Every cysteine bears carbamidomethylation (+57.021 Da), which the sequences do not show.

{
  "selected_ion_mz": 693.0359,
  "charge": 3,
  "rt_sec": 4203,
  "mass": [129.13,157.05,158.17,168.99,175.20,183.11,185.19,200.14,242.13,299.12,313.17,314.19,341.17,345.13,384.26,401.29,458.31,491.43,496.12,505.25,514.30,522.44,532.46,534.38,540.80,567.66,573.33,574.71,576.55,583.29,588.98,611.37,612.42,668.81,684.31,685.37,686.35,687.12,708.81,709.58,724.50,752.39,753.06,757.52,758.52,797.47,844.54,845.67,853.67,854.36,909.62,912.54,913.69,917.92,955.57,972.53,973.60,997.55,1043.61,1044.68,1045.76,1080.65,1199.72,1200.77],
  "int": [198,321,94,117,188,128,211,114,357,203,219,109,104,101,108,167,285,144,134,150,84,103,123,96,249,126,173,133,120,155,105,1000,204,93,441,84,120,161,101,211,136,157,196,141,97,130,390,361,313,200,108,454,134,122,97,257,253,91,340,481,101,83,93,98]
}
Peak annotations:
y5 611.37
b8 912.54
b6 684.31
b10 2+ 540.80
y5 isotope 612.42
a1 129.13
y1 175.20
y3 401.29
precursor-H2O 3+ 687.12
y11 2+ 583.29
b9 2+ 505.25
y6 724.50
b8 isotope 913.69
b7 797.47
b11 2+ 576.55
y3-NH3 384.26
y9 997.55
y4 514.30
b6 isotope 685.37
b10 1080.65
Likeliest peptide: RTPTLDIDPAASDLPLPER, high, 99%
Modifications: none
Chemical formula: C90H149N25O31
Calculated monoisotopic mass: 2076.0851 Da
Matched intensity: 36%
Bond coverage: 11 of 18
Stretches of unproven order: R1-D6, S12-D13, P17-E18

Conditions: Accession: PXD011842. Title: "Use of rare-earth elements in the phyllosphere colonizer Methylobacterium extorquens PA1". The sample material stems from Methylorubrum extorquens PA1. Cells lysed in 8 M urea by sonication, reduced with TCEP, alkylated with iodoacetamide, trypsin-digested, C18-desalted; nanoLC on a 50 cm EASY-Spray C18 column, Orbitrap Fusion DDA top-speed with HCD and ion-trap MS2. Experimental condition: strain: PA1; material: bacterial cells. Protease used: trypsin. Mass spectrometer Orbitrap Fusion, fragmentation HCD. Fragment tolerance: 0.5 m/z.